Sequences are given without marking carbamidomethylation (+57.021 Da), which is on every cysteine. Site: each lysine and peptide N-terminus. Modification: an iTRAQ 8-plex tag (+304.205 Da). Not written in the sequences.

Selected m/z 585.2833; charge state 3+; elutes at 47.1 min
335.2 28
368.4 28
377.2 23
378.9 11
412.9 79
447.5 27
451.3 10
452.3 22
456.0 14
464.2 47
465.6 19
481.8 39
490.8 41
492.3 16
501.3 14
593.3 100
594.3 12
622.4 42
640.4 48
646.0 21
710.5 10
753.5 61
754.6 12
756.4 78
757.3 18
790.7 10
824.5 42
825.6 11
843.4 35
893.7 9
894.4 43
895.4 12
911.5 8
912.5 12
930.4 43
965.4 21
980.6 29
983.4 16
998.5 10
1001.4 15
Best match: FSTIASSYEECR
Match probability: 0.99
PTMs: only the fixed ones | Elemental formula: C68[13C]7H116N19[15N]O26S | Calculated mass: 1752.8296 Da | Precursor mass error: -0.8 ppm | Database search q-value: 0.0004 | Residues whose order the peaks leave open: S2-T3
Matched peaks: {"335.2": "y2", "378.9": "y5++", "447.5": "b6-H2O++", "452.3": "b1", "464.2": "y3", "465.6": "y7++", "490.8": "b7-H2O++", "492.3": "y8-H2O++", "501.3": "y8++", "593.3": "y4", "594.3": "y4 isotope", "622.4": "b3-H2O", "640.4": "b3", "646.0": "b9++", "710.5": "b10++", "753.5": "b4", "754.6": "b4 isotope", "756.4": "y5", "757.3": "y5 isotope", "790.7": "b11++", "824.5": "b5", "825.6": "b5 isotope", "843.4": "y6", "911.5": "b6", "930.4": "y7", "980.6": "b7-H2O", "983.4": "y8-H2O", "998.5": "b7", "1001.4": "y8"}

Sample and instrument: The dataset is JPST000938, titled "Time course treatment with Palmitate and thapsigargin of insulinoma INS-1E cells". The sample is from Rattus rattus. Sample details: material: INS-1E insulinoma cells; strain: INS-1E. Digested with trypsin. These are CID spectra acquired on LTQ Orbitrap Velos. Fragment m/z values are accurate only to about 0.5.